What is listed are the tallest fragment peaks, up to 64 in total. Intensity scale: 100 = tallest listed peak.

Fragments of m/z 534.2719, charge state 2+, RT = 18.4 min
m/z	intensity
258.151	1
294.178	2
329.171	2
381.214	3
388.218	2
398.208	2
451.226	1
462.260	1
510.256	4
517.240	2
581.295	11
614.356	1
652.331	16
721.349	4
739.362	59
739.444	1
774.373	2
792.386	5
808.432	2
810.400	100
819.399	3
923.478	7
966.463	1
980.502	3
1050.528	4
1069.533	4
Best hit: SGIASAAESFK
Confidence: 99%
Molecular formula: C46H74N12O17
Monoisotopic mass: 1066.5295 Da
Explained intensity: 89%
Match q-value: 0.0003
Observed mass: 1066.529 Da
Order taken from the database: F10-K11
Fragment ions: 294.18 -> y2, 381.21 -> y3, 398.21 -> b5-H2O, 510.26 -> y4, 581.30 -> y5, 652.33 -> y6, 721.35 -> y7-H2O, 739.36 -> y7, 774.37 -> b9, 792.39 -> y8-H2O, 810.40 -> y8, 923.48 -> y9, 980.50 -> y10

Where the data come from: The material is from Phytophthora nicotianae. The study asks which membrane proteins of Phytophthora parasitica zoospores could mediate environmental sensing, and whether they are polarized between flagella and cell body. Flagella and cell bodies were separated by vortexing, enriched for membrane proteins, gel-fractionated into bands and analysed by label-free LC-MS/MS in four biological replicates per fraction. Sample conditions: material: zoospore cell body membrane fraction; time: zoospore stage; medium: V8 liquid medium, then 2% water agar for 7 days, zoospores released in water; extract: membrane-enriched (Mem-PER), SDS-PAGE gel band in-gel tryptic digest. Digested with trypsin. Acquired on timsTOF Pro.